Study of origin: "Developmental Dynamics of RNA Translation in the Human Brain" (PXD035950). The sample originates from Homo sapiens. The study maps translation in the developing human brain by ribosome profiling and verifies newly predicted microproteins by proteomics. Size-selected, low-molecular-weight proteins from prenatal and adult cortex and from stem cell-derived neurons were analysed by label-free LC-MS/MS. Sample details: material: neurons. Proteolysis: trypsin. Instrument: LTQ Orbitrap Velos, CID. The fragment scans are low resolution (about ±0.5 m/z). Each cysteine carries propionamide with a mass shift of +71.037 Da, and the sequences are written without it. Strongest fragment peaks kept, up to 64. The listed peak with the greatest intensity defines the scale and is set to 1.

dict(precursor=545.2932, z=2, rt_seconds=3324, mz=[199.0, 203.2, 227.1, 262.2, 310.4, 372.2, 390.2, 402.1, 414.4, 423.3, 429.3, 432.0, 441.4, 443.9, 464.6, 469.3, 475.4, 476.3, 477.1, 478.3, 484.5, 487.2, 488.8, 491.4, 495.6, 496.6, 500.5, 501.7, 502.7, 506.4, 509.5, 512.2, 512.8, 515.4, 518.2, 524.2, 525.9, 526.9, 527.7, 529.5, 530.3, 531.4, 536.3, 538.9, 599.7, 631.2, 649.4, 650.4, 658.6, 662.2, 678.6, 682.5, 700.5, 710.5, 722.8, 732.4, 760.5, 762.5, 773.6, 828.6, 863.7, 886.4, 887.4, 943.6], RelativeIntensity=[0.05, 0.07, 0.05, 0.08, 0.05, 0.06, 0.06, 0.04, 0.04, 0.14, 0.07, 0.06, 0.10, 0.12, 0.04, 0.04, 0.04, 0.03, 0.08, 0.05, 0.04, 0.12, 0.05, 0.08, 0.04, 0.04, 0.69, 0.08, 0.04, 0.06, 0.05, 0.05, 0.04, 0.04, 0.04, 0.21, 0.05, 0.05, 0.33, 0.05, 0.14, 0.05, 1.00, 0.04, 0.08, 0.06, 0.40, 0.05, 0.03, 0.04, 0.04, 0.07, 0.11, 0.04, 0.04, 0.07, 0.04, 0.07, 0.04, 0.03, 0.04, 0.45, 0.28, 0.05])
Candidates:
- IITITGTQDQ	secure
Mods: none; Elemental formula: C46H80N12O18; Organism: Homo sapiens; Precursor neutral mass: 1088.572 Da; Specificity: one end was not made by the enzyme
Marked peaks: y2 (262.2); b3-H2O (310.4); y3 (390.2); b4-H2O (423.3); b4 (441.4); y4 (491.4); y5-H2O (530.3); y5-H2O isotope (531.4); precursor-H2O++ (536.3); y6 (649.4); y6 isotope (650.4); b7-H2O (682.5); b7 (700.5); y7 (762.5); b8 (828.6); b9 (943.6)